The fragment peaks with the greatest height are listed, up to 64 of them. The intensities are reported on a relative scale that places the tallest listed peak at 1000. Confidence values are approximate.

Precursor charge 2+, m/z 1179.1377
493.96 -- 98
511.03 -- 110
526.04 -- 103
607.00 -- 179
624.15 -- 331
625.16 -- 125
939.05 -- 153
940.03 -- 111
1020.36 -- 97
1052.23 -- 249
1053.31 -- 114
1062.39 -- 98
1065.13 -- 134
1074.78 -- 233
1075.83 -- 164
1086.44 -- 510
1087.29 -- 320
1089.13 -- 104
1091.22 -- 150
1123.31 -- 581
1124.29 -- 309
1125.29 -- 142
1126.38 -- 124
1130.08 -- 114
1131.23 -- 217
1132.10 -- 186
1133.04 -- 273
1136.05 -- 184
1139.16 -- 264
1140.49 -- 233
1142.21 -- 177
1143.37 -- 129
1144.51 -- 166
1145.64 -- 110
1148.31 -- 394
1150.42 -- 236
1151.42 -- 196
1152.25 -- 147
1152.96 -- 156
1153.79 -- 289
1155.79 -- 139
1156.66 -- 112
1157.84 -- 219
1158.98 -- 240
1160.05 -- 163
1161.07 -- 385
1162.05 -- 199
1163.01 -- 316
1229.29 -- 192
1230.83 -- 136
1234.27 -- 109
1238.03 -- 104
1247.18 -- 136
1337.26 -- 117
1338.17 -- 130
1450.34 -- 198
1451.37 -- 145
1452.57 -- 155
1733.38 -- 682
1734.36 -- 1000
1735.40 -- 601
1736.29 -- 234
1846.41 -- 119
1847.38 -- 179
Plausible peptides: {"ANPDIIPSVLTLALNDAITYDK": 0.90}
Mods: none
Theoretical neutral mass: 2356.2526 Da
Precursor error: +3.5 ppm
Bond coverage: 9 of 21
Neutral mass: 2356.261 Da
Residues the ladder does not order: A1-N2, P3-I5, P7-V9, T11-L12, N15-I18, T19-K22
Marked peaks:
ion	m/z
y10	1123.31
y20++	1086.44
b6	624.15
y10 isotope	1124.29
y9	1052.23
y13	1450.34
b6-NH3	607.00
y8	939.05
y13 isotope	1451.37
b6 isotope	625.16
y12	1337.26
y9 isotope	1053.31
y8 isotope	940.03
b5	511.03
y4	526.04
b5-NH3	493.96
b10	1020.36

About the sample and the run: Proteolysis was carried out with trypsin. Ions fragmented via CID. The fragment scans are low resolution (about ±0.5 m/z).